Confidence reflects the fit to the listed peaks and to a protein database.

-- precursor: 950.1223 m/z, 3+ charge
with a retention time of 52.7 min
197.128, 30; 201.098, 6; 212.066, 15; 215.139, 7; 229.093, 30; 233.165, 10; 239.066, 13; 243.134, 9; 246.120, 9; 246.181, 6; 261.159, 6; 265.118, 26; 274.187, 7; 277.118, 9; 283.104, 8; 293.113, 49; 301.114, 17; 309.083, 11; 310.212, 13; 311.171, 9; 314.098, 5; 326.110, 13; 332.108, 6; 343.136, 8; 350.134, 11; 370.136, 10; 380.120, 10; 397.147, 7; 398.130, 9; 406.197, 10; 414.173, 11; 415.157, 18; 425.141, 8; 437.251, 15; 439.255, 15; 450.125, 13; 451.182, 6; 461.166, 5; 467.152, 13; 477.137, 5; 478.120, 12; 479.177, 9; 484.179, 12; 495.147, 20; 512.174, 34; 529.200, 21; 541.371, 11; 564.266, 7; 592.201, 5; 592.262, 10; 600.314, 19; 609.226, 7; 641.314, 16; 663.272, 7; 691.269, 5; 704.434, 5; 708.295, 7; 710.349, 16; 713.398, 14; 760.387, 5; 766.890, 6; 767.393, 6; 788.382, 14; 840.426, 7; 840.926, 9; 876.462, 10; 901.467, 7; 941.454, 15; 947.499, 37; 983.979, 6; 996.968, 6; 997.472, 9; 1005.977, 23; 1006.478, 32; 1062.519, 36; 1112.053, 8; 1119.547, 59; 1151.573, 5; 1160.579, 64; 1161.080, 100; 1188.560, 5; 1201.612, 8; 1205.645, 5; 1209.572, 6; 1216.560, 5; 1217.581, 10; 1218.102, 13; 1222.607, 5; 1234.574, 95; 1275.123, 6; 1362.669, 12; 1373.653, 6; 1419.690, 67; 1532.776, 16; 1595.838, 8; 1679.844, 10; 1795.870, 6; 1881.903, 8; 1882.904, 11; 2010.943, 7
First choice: DANNNPVIESDFIGKN[Deamidated]GDAYLYYVR [99%]
Formula: C127H186N32O43
Intensity explained: 71%
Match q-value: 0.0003
Protein: Lipoprotein (Cthe_1098, A3DEF1)
Measured neutral mass: 2847.345 Da
Order taken from the database: D1-N3, V7-I8, S10-D11, V24-R25
Assigned peaks: 1161.08 is y20^2 iso1 | 1234.57 is y10 | 1419.69 is y12 | 1160.58 is y20^2 | 1119.55 is y9 | 947.50 is y7 | 1062.52 is y8 | 512.17 is b5-NH3 | 1006.48 is y17^2 iso1 | 229.09 is int NN | 197.13 is int PV | 1005.98 is y17^2 | 529.20 is b5 | 600.31 is y4 | 415.16 is b4 | 301.11 is b3 | 1532.78 is y13 | 710.35 is y12^2 | 641.31 is int PVIESD | 941.45 is y16^2 | 437.25 is y3 | 439.26 is int PVIE | 713.40 is y5 | 310.21 is int PVI | 1362.67 is y11 | 1882.90 is y16 iso1 | 350.13 is int SDF | 414.17 is int ANNN | 1679.84 is y14 | 876.46 is y6 | 233.17 is int FI-CO | 398.13 is b4-NH3 | 840.93 is y14^2 iso1 | 243.13 is int IE | 997.47 is y17-NH3^2 | 311.17 is int NPV | 479.18 is int ESDF | 1112.05 is y19^2 | 283.10 is b3-H2O | 343.14 is int NNN | 1881.90 is y16 | 397.15 is b4-H2O | 609.23 is b6-NH3 | 274.19 is y2 | 708.30 is b7-NH3 | 840.43 is y14^2 | 215.14 is int IE-CO | 2010.94 is y17 | 261.16 is int FI | 996.97 is y17-H2O^2 | 767.39 is y13^2 iso1 | 332.11 is int ESD | 201.10 is int NN-CO | 766.89 is y13^2 | 1151.57 is y20-H2O^2 | 314.10 is int ESD-H2O | 1216.56 is y10-H2O

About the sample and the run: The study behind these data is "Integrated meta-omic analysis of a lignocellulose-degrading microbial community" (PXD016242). Recorded for this sample: organism: SEM1b microbial consortium (Ruminiclostridium thermocellum, Coprothermobacter proteolyticus, Methanothermobacter thermautotrophicus and others); material: cells from culture; medium: spruce cellulose medium; time: 23 h. The enzyme used for digestion was trypsin. Fragmentation: HCD; instrument: Q Exactive.